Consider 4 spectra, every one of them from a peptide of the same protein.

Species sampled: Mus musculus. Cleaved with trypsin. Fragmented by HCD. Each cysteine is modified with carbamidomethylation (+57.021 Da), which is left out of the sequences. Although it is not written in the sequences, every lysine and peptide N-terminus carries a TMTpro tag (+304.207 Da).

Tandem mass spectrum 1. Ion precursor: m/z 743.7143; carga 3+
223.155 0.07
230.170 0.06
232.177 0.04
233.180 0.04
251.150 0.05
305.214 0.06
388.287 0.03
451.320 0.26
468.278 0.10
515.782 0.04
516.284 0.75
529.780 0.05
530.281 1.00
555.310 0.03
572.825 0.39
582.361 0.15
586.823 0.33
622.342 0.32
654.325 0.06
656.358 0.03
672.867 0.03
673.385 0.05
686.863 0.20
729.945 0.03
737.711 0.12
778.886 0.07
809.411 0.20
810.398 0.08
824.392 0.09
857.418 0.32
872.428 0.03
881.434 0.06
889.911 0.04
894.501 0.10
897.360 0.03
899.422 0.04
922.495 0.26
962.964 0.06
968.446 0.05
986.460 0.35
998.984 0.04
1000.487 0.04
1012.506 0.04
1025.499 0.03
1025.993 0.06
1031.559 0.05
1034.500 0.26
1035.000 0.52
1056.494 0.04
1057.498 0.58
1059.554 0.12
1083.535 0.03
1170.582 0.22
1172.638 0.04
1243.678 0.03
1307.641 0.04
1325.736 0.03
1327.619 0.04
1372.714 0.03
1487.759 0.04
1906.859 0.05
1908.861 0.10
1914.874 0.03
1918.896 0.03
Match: YSTH[+15.9949]LHLAEDCMK
Conf.: probable
Peak labels:
451.320	y1
582.361	y2
857.418	y4
986.460	y5
1057.498	y6
1170.582	y7
1307.641	y8
654.325	y8 2+
881.434	y12 2+
468.278	b1
555.310	b2
656.358	b3
809.411	b4
922.495	b5
1059.554	b6
530.281	b6 2+
1172.638	b7
586.823	b7 2+
1243.678	b8
622.342	b8 2+
1372.714	b9
686.863	b9 2+
1487.759	b10
824.392	b11 2+
889.911	b12 2+
968.446	y5-H2O
778.886	y10-NH3 2+
872.428	y12-H2O 2+
894.501	a5
1031.559	a6
737.711	p-H2O 3+
223.155	internal LH-CO
251.150	internal LH
305.214	intact tag

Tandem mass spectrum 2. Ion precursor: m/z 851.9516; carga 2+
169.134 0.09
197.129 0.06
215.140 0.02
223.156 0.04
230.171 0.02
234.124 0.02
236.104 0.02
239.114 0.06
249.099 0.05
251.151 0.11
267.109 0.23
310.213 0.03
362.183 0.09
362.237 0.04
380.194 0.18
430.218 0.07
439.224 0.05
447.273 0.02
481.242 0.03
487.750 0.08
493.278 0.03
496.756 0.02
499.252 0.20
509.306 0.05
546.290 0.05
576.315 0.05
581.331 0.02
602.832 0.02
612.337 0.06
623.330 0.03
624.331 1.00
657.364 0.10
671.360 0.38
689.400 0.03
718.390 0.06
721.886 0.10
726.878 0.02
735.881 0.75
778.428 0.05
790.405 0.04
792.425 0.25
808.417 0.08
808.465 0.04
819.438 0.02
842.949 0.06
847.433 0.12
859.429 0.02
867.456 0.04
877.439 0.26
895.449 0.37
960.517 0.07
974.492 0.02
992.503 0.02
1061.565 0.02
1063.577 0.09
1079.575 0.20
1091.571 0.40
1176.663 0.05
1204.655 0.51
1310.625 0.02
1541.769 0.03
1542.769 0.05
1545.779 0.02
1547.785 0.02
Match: GFDPSSPVLHELT
Conf.: secure
Peak labels:
499.252	y4
612.337	y5
808.465	y7
1079.575	y10
362.237	b1
509.306	b2
624.331	b3
808.417	b5
895.449	b6
992.503	b7
1091.571	b8
1204.655	b9
671.360	b10 2+
735.881	b11 2+
792.425	b12 2+
215.140	y2-H2O
481.242	y4-H2O
1061.565	y10-H2O
790.405	b5-H2O
877.439	b6-H2O
974.492	b7-H2O
726.878	b11-H2O 2+
867.456	a6
1063.577	a8
1176.663	a9
842.949	p-H2O 2+
169.134	internal PV-CO
197.129	internal PV
223.156	internal LH-CO
239.114	internal HE-CO
249.099	internal HE-H2O
251.151	internal LH
267.109	internal HE
310.213	internal PVL
362.183	internal LHE-H2O
380.194	internal LHE
447.273	internal PVLH
493.278	internal LHEL
576.315	internal PVLHE
581.331	internal PSSPVL
689.400	internal PVLHEL

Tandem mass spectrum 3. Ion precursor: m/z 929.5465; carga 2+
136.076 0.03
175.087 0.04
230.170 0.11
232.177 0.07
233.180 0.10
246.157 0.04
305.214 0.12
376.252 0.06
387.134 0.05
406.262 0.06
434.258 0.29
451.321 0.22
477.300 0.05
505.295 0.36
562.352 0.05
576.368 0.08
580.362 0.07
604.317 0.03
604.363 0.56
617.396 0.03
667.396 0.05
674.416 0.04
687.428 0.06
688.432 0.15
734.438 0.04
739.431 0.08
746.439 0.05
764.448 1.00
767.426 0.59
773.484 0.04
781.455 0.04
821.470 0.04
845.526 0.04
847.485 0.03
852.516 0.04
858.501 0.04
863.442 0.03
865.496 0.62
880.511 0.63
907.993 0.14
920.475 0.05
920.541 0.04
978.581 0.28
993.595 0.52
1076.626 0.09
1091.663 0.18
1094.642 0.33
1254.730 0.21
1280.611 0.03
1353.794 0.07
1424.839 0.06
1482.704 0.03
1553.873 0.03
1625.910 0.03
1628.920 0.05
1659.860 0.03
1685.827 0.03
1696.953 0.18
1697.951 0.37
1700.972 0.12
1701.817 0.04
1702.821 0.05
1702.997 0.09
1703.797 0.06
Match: EAVYLITPSEK
Conf.: secure
Peak labels:
451.321	y1
580.362	y2
667.396	y3
764.448	y4
865.496	y5
978.581	y6
1091.663	y7
1254.730	y8
1353.794	y9
1424.839	y10
434.258	b1
505.295	b2
604.363	b3
767.426	b4
880.511	b5
993.595	b6
1094.642	b7
562.352	y2-H2O
746.439	y4-H2O
847.485	y5-H2O
1076.626	b7-H2O
406.262	a1
477.300	a2
576.368	a3
739.431	a4
852.516	a5
920.541	p-H2O 2+
136.076	imm. Y
305.214	intact tag

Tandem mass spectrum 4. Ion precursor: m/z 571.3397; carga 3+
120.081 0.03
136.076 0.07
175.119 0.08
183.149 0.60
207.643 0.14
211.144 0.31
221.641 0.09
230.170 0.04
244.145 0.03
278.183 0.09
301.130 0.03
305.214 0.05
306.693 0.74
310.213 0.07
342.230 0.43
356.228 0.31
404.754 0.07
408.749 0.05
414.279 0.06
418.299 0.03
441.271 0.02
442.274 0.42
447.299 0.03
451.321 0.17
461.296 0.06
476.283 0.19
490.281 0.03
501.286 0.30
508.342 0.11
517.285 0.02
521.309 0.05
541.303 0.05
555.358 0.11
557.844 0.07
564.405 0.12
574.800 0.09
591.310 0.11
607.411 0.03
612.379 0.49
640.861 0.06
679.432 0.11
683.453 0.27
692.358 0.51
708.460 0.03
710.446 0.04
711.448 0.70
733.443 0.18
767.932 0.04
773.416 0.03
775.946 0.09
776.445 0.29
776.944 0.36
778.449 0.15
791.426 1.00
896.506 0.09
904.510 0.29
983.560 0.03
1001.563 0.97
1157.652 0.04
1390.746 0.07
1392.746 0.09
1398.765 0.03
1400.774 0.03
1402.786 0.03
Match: HLGVPIVTDSTLR
Conf.: secure
Peak labels:
175.119	y1
476.283	y4
591.310	y5
692.358	y6
791.426	y7
904.510	y8
1001.563	y9
501.286	y9 2+
1157.652	y11
442.274	b1
221.641	b1 2+
555.358	b2
278.183	b2 2+
612.379	b3
306.693	b3 2+
711.448	b4
356.228	b4 2+
404.754	b5 2+
461.296	b6 2+
773.416	y7-H2O
983.560	y9-H2O
414.279	a1
683.453	a4
183.149	internal PI-CO
211.144	internal PI
310.213	internal VPI
305.214	intact tag

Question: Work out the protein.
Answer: Syntaxin-binding protein 1 (Stxbp1, O08599).

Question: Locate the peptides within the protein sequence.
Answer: EAVYLITPSEK (72-82), GFDPSSPVLHELT (236-248), YSTHLHLAEDCMK (344-356), HLGVPIVTDSTLR (445-457).

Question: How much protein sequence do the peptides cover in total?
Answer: Coverage: 50 of 594 residues, 8%.